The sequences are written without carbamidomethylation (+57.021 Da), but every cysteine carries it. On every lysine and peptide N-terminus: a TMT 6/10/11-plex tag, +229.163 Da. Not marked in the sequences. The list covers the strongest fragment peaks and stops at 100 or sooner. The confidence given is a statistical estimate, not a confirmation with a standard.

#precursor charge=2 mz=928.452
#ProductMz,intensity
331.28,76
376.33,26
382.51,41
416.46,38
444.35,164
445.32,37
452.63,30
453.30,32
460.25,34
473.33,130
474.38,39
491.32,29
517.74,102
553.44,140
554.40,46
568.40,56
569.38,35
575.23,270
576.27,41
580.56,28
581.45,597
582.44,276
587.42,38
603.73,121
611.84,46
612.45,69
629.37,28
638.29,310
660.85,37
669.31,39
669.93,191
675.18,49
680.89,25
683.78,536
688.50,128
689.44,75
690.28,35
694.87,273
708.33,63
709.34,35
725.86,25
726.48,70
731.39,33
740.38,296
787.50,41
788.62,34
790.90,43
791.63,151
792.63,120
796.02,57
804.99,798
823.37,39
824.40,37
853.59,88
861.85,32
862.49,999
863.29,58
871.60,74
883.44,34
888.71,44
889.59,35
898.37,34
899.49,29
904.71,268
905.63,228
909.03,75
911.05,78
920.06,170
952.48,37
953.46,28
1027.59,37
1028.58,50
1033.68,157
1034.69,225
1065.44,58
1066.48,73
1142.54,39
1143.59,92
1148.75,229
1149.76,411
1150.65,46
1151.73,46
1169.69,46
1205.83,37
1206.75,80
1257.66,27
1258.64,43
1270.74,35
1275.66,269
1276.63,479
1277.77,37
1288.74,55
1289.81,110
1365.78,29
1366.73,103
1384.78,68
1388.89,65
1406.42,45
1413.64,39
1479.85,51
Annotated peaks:
491.32	y4
708.33	y6 +GC
823.37	y7 +D
952.48	y8 +E
1065.44	y9 +L
1275.66	y11 +PL
331.28	b1 +T
444.35	b2 +L
581.45	b3 +H
791.63	b5 +PL
904.71	b6 +L
1033.68	b7 +E
1148.75	b8 +D
1205.83	b9 +G
603.73	b9^2
1365.78	b10 +C
683.78	b10^2
473.33	y4-18
1257.66	y11-18
416.46	a2
553.44	a3
445.32	b2 13C
474.38	y4-18 13C
582.44	b3 13C
709.34	y6 13C
953.46	y8 13C
Proposed peptides:
  TLHPLLEDGCIEDD: near certain, 99%
Formula: C76[13C]4H127N18[15N]O29S | Monoisotopic mass: 1854.8872 Da | Share of listed intensity explained: 31% | Bond coverage: 9 of 13 | Measured neutral mass: 1854.889 Da | Peptide ends: one end was not made by the enzyme

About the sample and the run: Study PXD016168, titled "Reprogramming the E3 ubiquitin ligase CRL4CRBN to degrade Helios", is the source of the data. organism=Homo sapiens. Conditions of this sample: run type: fraction series; strain: Jurkat; material: cells; health: T-cell acute lymphoblastic leukemia cell line; time: 4 hours; tmt channels: vehicle (DMSO) x3, ALV1 1 µM, ALV2 1 µM; fraction: 19. Cleavage enzyme: trypsin. Fragmentation was carried out by CID, with Orbitrap Fusion Lumos as the instrument. Fragment m/z values are accurate only to about 0.5.